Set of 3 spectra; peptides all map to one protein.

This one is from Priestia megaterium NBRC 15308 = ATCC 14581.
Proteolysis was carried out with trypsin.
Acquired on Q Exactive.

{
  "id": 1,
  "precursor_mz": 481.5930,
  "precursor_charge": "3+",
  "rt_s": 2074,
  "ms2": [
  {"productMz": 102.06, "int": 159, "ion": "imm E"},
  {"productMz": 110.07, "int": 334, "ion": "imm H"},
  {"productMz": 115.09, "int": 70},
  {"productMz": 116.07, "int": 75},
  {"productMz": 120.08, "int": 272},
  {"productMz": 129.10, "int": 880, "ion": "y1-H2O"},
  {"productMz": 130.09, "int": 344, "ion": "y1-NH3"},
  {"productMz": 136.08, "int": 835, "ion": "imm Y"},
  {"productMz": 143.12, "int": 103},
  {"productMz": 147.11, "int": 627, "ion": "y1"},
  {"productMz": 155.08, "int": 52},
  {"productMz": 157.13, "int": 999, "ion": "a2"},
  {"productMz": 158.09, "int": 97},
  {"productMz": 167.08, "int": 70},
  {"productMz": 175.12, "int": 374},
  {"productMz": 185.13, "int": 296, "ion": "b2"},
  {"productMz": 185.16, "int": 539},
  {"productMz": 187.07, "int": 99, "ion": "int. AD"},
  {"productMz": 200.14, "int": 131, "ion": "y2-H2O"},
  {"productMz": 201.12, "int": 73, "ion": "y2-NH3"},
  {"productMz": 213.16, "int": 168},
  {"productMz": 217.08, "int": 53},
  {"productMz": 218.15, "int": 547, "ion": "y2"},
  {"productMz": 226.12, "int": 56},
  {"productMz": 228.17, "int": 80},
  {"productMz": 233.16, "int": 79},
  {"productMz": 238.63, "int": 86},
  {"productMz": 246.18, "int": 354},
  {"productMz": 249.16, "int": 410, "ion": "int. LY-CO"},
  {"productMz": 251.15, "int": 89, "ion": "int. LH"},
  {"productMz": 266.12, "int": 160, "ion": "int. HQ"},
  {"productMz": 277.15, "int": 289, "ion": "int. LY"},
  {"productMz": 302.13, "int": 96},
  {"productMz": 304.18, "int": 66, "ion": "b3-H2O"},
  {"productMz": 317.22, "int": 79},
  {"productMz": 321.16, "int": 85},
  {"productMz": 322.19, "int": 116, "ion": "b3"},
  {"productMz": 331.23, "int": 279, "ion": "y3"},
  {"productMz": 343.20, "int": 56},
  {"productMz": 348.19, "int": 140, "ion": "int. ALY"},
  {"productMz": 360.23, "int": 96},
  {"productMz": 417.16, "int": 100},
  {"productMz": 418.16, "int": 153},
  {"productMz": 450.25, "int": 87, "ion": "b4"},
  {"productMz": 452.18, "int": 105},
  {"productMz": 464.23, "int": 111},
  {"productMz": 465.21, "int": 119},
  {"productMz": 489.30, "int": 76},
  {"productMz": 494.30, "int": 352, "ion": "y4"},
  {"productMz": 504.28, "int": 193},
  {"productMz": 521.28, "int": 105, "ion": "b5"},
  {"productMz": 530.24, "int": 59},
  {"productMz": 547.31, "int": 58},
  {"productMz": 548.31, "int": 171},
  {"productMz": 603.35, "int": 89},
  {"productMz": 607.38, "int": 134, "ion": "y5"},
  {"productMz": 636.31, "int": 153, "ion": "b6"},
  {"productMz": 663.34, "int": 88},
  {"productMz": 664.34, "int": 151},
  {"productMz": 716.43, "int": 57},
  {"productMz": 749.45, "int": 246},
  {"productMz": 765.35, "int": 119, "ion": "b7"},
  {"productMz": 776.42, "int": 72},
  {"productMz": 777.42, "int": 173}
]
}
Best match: ALHQADEALYIAK
Confidence: 99%
Alternatives: n/a
Probable co-eluting peptide: VIFLKDVK, 2+, precursor 481.31. Ions: b2 213.16, y2 246.18, b3 360.23, y4 489.30, b6 716.43, y6 749.45

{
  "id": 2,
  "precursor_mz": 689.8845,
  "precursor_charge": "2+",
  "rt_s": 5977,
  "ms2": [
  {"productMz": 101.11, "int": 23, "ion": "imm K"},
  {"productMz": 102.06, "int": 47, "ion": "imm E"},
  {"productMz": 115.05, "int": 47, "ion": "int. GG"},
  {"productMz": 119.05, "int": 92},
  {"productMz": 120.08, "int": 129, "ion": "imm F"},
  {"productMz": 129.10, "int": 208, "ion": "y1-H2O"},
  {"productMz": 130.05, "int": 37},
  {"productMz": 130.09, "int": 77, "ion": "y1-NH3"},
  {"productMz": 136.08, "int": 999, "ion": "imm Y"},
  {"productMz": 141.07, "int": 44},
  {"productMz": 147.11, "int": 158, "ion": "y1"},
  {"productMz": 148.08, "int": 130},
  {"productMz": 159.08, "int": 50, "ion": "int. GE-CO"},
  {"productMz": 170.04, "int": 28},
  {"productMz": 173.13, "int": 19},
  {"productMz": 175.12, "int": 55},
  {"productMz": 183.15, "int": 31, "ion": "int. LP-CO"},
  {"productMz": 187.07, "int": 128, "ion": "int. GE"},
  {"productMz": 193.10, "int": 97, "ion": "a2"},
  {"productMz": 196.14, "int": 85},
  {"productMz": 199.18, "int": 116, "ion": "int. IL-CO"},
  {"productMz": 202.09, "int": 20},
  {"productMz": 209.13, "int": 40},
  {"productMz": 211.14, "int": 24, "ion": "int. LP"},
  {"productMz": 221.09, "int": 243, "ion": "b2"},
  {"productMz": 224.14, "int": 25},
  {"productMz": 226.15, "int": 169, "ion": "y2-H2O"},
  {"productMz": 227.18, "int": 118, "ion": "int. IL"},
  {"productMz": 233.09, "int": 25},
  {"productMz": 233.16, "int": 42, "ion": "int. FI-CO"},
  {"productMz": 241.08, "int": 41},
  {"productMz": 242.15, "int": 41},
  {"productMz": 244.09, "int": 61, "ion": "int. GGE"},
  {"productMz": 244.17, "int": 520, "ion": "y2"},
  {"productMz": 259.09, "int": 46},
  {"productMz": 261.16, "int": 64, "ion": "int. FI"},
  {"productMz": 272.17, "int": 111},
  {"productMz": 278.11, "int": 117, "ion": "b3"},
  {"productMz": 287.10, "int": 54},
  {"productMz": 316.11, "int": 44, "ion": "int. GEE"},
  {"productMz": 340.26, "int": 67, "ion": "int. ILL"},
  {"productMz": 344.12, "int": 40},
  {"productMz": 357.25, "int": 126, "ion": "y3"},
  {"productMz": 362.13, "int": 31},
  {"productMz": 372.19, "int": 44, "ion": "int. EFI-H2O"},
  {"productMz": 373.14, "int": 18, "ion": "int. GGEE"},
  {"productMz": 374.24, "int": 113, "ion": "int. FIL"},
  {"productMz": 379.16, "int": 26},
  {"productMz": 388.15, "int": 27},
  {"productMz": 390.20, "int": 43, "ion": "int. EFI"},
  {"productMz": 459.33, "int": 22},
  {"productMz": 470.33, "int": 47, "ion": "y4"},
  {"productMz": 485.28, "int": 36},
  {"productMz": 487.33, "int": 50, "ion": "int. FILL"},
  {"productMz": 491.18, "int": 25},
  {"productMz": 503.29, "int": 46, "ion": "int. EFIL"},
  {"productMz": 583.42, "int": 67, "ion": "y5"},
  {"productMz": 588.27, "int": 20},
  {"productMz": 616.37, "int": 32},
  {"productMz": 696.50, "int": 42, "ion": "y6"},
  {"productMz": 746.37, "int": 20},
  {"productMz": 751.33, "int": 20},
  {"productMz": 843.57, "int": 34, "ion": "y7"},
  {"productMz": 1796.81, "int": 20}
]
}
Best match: YGGEEFILLLPK
Confidence: 99%
Alternatives: n/a

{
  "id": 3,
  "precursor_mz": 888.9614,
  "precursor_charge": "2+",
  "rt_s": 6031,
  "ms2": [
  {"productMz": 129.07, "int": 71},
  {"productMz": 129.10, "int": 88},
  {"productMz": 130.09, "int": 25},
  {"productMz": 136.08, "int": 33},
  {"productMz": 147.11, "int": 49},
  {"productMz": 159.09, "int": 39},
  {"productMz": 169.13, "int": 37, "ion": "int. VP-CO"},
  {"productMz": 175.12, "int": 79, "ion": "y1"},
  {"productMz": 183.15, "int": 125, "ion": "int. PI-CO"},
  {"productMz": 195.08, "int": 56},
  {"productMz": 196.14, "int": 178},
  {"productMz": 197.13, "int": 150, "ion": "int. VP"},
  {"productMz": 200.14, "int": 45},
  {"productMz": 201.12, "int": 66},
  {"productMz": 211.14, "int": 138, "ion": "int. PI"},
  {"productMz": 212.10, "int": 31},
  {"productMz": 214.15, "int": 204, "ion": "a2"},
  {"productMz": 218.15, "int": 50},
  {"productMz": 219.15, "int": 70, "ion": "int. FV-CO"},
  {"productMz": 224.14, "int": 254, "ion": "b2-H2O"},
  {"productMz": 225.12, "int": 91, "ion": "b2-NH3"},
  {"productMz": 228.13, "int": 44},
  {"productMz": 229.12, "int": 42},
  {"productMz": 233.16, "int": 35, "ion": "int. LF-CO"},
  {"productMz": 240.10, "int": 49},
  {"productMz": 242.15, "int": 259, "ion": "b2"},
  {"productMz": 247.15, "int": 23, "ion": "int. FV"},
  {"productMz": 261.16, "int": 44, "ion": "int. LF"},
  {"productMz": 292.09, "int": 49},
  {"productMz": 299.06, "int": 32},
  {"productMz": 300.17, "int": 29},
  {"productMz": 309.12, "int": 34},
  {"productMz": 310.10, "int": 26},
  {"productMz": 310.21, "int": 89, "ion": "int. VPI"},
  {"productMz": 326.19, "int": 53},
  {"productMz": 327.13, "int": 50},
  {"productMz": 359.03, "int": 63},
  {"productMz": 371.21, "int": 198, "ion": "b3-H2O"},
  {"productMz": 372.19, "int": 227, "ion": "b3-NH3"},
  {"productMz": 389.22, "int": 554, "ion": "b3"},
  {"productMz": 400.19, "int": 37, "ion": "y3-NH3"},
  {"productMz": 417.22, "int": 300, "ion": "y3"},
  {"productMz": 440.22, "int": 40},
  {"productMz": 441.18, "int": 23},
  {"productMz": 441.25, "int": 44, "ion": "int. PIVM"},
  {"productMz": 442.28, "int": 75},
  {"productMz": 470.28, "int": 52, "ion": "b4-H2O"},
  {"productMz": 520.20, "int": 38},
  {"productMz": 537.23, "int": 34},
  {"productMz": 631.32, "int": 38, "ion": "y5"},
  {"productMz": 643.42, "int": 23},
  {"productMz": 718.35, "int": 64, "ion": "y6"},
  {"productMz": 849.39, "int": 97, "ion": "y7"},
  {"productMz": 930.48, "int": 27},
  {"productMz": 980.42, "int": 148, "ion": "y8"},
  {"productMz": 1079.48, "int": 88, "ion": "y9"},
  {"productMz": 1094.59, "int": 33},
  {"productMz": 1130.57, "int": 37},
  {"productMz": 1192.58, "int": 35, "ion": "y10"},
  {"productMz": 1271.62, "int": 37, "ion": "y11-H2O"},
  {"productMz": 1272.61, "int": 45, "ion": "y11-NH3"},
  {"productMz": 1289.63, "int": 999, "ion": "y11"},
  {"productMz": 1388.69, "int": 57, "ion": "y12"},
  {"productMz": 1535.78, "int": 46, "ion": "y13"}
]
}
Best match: QLFVPIVMMSVDNQR
Confidence: 99%
Alternatives: n/a

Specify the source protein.
Diguanylate cyclase domain protein (BG04_3227, A0A0B6AT59).

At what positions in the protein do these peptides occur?
QLFVPIVMMSVDNQR (178-192), YGGEEFILLLPK (312-323), ALHQADEALYIAK (373-385).

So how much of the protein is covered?
The covered part amounts to 40 of 535 residues (7%).